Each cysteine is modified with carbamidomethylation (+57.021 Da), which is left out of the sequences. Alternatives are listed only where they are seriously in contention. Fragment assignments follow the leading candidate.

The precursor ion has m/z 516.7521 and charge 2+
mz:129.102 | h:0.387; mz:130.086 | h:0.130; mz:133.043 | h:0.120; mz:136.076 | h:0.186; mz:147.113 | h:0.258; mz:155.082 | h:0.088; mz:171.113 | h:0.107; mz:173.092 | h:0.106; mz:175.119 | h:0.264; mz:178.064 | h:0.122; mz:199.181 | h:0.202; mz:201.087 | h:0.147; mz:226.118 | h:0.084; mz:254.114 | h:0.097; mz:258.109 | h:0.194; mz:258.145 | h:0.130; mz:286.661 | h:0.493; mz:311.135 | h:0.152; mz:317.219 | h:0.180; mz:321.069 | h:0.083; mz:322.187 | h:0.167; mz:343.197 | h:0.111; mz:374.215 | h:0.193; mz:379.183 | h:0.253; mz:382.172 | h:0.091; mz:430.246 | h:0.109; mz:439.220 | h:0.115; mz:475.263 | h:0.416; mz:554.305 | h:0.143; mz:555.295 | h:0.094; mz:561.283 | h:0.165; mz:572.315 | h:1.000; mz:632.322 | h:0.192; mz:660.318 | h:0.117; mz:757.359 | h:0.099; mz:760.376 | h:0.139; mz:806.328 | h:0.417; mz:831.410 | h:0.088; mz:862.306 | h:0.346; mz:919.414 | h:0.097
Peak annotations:
mz,ion
175.119,y1
806.328,y7
919.414,y8
199.181,a2
Candidate: ILGEEDNSR
Certainty: probable
Modifications: none; Elemental formula: C41H69N13O18; Theoretical neutral mass: 1031.4884 Da; Bond coverage: 3 of 8; Observed mass: 1031.490 Da
Another precursor seems to contribute: AKDDDDSDIPTAQR (3+, m/z 516.24): y3 374.215, y4 475.263, y5 572.315, b8 862.306

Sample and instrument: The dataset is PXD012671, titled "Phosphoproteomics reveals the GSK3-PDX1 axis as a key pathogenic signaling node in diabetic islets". The study covers Homo sapiens and Mus musculus. The sample: material: pancreatic islets. The sample was digested using trypsin. Recorded with HCD fragmentation (instrument: Q Exactive).